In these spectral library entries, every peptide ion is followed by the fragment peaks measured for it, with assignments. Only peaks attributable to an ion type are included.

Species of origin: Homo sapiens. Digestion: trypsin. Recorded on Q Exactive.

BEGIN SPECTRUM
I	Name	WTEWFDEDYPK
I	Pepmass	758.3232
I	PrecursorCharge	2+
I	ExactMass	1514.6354
mass;intensity;annotation
159.092;1000;imm W
120.081;528;imm F
136.076;394;imm Y
913.392;323;y7
1099.472;249;y8
1228.509;224;y9
766.329;213;y6
270.123;205;b2-H2O
407.230;195;y3
147.113;172;y1
399.164;166;b3-H2O
1329.544;151;y10
102.055;117;imm E
522.254;114;y4
288.134;99;b2
507.173;87;int FDED
651.301;82;y5
417.179;63;b3
END SPECTRUM
How sure: near certain, 99%

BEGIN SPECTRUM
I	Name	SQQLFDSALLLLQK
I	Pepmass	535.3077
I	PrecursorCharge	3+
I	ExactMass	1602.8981
mass;intensity;annotation
120.081;1000;imm F
614.420;820;y5
501.340;692;y4
388.256;561;y3
258.145;541;y2-NH3
101.072;393;imm Q
216.098;393;b2
727.507;388;y6
275.171;369;y2
457.242;298;b4
147.113;221;y1
340.260;185;int LLL
130.088;156;y1-NH3
798.551;109;y7
877.406;106;b8
604.310;90;b5
859.391;89;b8-H2O
719.337;80;b6
885.575;78;y8
806.362;73;b7
788.351;71;b7-H2O
440.216;68;b4-NH3
484.310;63;y4-NH3
272.160;58;int SAL
468.320;58;int LLLQ
990.485;51;b9
376.186;50;int LFD
END SPECTRUM
How sure: near certain, 99%

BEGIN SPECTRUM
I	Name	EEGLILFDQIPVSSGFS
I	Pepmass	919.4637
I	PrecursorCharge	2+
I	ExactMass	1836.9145
mass;intensity;annotation
120.081;1000;imm F
680.325;853;y7
1045.521;267;b9
1158.603;249;b10
429.198;237;b4
169.132;231;int PV-CO
542.286;224;b5
253.119;218;y2
524.272;215;b5-H2O
379.164;214;y4-H2O
177.103;185;int GF-CO
197.129;185;int PV
411.187;182;b4-H2O
575.282;167;int PVSSGF
504.245;157;int LFDQ
292.129;154;y3-H2O
484.207;150;y5
316.114;140;b3
205.098;132;int GF
662.313;126;y7-H2O
655.364;125;b6
401.203;123;a4
637.357;120;b6-H2O
391.162;106;int FDQ
428.214;102;int PVSSG
232.094;100;int SSG
514.286;95;a5
1140.590;91;b10-H2O
466.198;82;y5-H2O
300.155;81;int EGL
1027.512;80;b9-H2O
413.240;73;int EGLI
244.093;72;int DQ
802.434;68;b7
371.191;64;int PVSS
627.370;58;a6
793.410;56;y8
357.178;56;int DQI
917.462;56;b8
298.106;52;b3-H2O
END SPECTRUM
How sure: near certain, 99%

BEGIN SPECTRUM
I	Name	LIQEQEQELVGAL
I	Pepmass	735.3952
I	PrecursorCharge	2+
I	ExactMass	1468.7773
mass;intensity;annotation
998.479;1000;b8
132.102;732;y1
101.071;377;imm Q
258.109;329;int QE
199.179;325;a2
203.139;313;y2
1111.562;286;b9
741.378;247;b6
869.435;244;b7
981.457;202;b8-NH3
260.164;198;y3
386.167;194;int QEQ
355.232;192;b3
612.337;176;b5
515.210;168;int QEQE
371.194;146;int IQE
484.275;128;b4
240.099;116;int QE-H2O
1093.547;106;b9-H2O
359.229;94;y4
980.467;90;b8-H2O
852.411;74;b7-NH3
724.356;71;b6-NH3
595.310;59;b5-NH3
970.490;59;a8
368.156;56;int QEQ-H2O
END SPECTRUM
How sure: near certain, 99%

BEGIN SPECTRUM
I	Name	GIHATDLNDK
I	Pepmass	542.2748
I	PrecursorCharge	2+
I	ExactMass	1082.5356
mass;intensity;annotation
110.072;1000;imm H
457.222;634;y8^2
776.378;443;y7
705.336;394;y6
308.172;285;b3
290.159;250;b3-H2O
262.140;198;y2
171.110;194;b2
448.217;127;y8-H2O^2
688.314;126;y6-NH3
489.273;124;y4
END SPECTRUM
How sure: near certain, 99%